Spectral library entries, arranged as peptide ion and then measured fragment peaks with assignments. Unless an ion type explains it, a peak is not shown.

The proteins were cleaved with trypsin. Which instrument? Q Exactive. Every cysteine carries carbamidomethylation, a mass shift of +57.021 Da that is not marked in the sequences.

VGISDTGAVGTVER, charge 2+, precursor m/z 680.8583
157.097 -- 5 <b(2)>
171.113 -- 6 <int(GI)>
175.120 -- 28 <y(1)>
183.114 -- 3 <int(IS-H2O)>
201.124 -- 9 <int(IS)>
229.121 -- 4 <int(VE)>
240.135 -- 5 <int(GIS-H2O)>
258.145 -- 9 <int(GIS)>
270.182 -- 8 <b(3)>
304.115 -- 4 <int(SDT)>
304.162 -- 6 <y(2)>
357.213 -- 6 <b(4)>
472.244 -- 6 <b(5)>
537.271 -- 5 <y(11)-H2O++>
561.302 -- 54 <y(5)>
660.371 -- 43 <y(6)>
731.407 -- 17 <y(7)>
788.427 -- 81 <y(8)>
889.479 -- 77 <y(9)>
1004.502 -- 42 <y(10)>
1091.539 -- 100 <y(11)>
1261.643 -- 18 <y(13)>
Confidence: 0.99

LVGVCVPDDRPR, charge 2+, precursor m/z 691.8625
112.087 -- 10 <imm(R-NH3)>
133.043 -- 12 <imm(C(cam))>
175.118 -- 32 <y(1)>
185.165 -- 100 <a(2)>
213.160 -- 55 <b(2)>
232.109 -- 8 <int(VC-CO)>
260.107 -- 24 <int(VC)>
270.179 -- 48 <b(3)>
272.173 -- 44 <y(2)>
317.126 -- 24 <int(GVC)>
416.195 -- 15 <int(VGVC)>
428.273 -- 81 <y(3)>
526.272 -- 9 <y(4)-NH3>
529.283 -- 22 <b(5)>
543.298 -- 66 <y(4)>
585.789 -- 52 <y(10)++>
628.346 -- 12 <b(6)>
682.857 -- 8 <prec-H2O++>
737.362 -- 8 <y(6)-H2O>
738.351 -- 43 <y(6)-NH3>
755.377 -- 54 <y(6)>
955.442 -- 9 <b(9)>
997.450 -- 13 <y(8)-NH3>
1014.473 -- 29 <y(8)>
1153.530 -- 13 <y(10)-NH3>
1170.559 -- 11 <y(10)>
Confidence: 0.99